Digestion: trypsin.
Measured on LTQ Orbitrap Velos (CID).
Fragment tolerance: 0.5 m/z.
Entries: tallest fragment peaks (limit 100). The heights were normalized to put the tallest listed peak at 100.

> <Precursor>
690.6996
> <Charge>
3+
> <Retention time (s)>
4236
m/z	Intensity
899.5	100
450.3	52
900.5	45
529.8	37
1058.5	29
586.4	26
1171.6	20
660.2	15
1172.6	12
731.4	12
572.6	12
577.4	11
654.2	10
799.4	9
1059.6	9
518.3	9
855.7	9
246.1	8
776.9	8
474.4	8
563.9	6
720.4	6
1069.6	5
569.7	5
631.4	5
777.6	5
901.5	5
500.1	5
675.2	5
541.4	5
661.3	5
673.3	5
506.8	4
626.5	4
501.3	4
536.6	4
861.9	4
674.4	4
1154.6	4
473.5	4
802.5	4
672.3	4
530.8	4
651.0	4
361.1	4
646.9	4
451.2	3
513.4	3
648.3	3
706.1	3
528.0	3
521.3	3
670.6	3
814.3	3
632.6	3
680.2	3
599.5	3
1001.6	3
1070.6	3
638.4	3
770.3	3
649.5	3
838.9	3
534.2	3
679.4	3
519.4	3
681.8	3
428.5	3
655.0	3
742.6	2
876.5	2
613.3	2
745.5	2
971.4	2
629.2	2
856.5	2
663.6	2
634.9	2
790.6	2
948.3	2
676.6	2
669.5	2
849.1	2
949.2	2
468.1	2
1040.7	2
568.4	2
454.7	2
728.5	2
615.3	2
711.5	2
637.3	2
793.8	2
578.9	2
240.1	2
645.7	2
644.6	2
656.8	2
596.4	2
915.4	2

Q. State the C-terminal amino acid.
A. It is arginine (R).

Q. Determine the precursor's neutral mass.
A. M = (m/z − 1.00728) × 3 = 2069.077 Da.

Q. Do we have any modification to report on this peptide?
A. Yes. Mods: oxidation on M2.

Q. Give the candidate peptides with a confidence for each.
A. LM[Oxidation]SAVLNQQGLPAAWLDAR
Certainty: confident, 99%

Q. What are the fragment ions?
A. y2 246.1 | y8++ 450.3 | y9++ 506.8 | b5 518.3 | b5 isotope 519.4 | b10++ 529.8 | b11-H2O++ 577.4 | b11++ 586.4 | b6 631.4 | y5 660.2 | y5 isotope 661.3 | y13++ 720.4 | y6 731.4 | b7 745.5 | b15++ 799.4 | y7 802.5 | b16++ 855.7 | y8 899.5 | y8 isotope 900.5 | b9 1001.6 | b10 1058.5 | b10 isotope 1059.6 | y10 1069.6 | y10 isotope 1070.6 | b11 1171.6 | b11 isotope 1172.6

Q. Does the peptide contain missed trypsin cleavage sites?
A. The peptide contains none.

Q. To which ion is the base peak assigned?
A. m/z 899.5 corresponds to y8, i.e. the last 8 residues (PAAWLDAR), charge 1+.

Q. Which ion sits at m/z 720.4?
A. It is y13++ at m/z 720.4: the last 13 residues (NQQGLPAAWLDAR), charge 2+.